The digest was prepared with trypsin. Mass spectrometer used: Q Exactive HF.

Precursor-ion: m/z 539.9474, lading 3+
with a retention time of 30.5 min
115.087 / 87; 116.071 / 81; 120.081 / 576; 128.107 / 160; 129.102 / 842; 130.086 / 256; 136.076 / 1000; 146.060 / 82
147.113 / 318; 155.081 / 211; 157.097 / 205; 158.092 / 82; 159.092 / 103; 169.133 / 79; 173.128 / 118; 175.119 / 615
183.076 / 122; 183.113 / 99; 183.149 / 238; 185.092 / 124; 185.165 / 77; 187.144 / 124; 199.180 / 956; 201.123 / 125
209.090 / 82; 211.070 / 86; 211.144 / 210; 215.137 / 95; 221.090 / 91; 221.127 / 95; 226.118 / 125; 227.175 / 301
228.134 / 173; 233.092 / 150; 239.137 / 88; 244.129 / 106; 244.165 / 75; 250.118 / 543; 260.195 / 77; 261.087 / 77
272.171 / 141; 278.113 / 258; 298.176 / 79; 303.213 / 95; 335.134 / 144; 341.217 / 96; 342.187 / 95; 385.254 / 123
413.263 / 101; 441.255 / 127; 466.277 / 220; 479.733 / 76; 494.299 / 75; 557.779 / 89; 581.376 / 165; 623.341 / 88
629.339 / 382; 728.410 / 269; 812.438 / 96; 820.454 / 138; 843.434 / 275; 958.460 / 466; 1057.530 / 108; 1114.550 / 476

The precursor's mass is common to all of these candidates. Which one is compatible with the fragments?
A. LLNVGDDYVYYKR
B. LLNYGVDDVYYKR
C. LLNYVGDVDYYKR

B, i.e. LLNYGVDDVYYKR. The counts of b and y ions that match are 7 for A, 13 for B and 11 for C.

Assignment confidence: confident, 99%
Fragment assignments: 175.119 -> y1 | 303.213 -> y2 | 466.277 -> y3 | 629.339 -> y4 | 728.410 -> y5 | 843.434 -> y6 | 958.460 -> y7 | 479.733 -> y7^2 | 1057.530 -> y8 | 1114.550 -> y9 | 557.779 -> y9^2 | 227.175 -> b2 | 341.217 -> b3 | 158.092 -> y1-NH3 | 199.180 -> a2 | 129.102 -> int GV-CO | 157.097 -> int GV | 221.090 -> int YG | 228.134 -> int LN | 250.118 -> int NY-CO | 278.113 -> int NY | 335.134 -> int NYG | 136.076 -> imm. Y